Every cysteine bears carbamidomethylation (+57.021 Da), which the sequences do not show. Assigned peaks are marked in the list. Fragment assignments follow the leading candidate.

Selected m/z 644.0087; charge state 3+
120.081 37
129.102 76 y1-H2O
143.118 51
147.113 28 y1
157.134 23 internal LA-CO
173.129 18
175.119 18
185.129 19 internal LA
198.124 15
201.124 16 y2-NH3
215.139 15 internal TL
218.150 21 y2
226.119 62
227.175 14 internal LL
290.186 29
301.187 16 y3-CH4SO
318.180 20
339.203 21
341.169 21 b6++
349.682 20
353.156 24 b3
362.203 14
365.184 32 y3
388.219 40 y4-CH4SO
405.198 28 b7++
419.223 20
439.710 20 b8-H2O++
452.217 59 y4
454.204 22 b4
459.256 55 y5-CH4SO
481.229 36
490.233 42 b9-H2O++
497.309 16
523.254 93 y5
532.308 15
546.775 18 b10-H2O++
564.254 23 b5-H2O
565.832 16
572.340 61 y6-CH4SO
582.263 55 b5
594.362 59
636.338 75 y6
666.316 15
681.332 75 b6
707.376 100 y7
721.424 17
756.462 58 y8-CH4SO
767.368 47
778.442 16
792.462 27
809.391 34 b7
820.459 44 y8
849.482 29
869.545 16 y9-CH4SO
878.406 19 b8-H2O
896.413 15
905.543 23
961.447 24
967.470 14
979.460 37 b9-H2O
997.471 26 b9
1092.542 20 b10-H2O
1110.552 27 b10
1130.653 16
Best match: TNHTQVQSTLLALASM[Oxidation]AK 0.99
Mods: oxidation on M16
Calculated mass: 1928.9990 Da
Matched intensity: 65%
Backbone bonds with an ion: 14 of 17
Species: Homo sapiens
Neutral mass: 1929.004 Da
Order taken from the database: T1-H3, S8-T9

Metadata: The sample material stems from Homo sapiens. The sample: clinical group: histologically normal; time: adult; material: prostate; extract: basic reversed-phase peptide fractionation; method: basic reversed-phase fractionation, LTQ Orbitrap Elite; fraction: 08. Peptides were fragmented with HCD.